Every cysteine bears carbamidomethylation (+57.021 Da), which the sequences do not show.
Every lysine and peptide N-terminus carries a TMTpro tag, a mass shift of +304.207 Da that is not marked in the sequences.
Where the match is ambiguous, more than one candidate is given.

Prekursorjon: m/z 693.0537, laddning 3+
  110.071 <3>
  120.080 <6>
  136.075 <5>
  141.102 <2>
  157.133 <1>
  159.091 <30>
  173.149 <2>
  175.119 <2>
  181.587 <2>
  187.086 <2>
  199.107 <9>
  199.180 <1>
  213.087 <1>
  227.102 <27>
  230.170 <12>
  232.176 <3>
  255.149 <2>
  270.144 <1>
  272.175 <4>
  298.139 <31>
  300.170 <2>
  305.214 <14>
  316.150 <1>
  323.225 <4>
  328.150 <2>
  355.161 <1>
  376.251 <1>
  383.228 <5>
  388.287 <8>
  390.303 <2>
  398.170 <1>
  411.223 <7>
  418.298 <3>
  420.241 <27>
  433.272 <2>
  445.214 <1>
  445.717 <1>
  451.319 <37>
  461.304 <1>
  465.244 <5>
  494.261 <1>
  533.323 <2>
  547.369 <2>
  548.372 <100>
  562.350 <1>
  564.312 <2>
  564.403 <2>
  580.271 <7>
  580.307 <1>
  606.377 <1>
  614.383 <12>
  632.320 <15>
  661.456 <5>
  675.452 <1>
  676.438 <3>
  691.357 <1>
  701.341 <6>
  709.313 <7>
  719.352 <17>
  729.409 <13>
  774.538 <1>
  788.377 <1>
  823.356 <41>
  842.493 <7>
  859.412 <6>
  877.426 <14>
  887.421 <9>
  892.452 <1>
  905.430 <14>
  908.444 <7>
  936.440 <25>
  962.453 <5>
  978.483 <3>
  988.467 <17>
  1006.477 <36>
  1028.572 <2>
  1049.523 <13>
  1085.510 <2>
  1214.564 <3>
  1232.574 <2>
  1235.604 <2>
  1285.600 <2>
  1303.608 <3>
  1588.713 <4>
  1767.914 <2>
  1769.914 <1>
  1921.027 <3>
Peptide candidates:
#1 DPDSWTPEALIPK 0.99
PTMs: only the fixed ones; Formula: C83[13C]14H151N17[15N]4O28; Backbone bonds with an ion: 10 of 12; Protein: Prolyl 3-hydroxylase 3 (P3h3, Q8CG70); Neutral mass: 2076.139 Da
Assignments:
451.319	y1
548.372	y2
661.456	y3
774.538	y4
420.241	b1
632.320	b3
719.352	b4
905.430	b5
1006.477	b6
1232.574	b8
1303.608	b9
701.341	b4-H2O
887.421	b5-H2O
988.467	b6-H2O
1214.564	b8-H2O
1285.600	b9-H2O
691.357	a4
978.483	a6
199.107	internal-TP
213.087	internal-PD
227.102	internal-PE
298.139	internal-PEA
328.150	internal-TPE
411.223	internal-PEAL
159.091	imm. W
305.214	whole tag

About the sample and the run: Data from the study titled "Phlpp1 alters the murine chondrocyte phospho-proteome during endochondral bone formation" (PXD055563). This sample is of Mus musculus origin. Recorded for this sample: material: chondrocytes; extract: total protein (unenriched); fraction: 03. Digest: trypsin. Acquisition instrument: Orbitrap Fusion Lumos.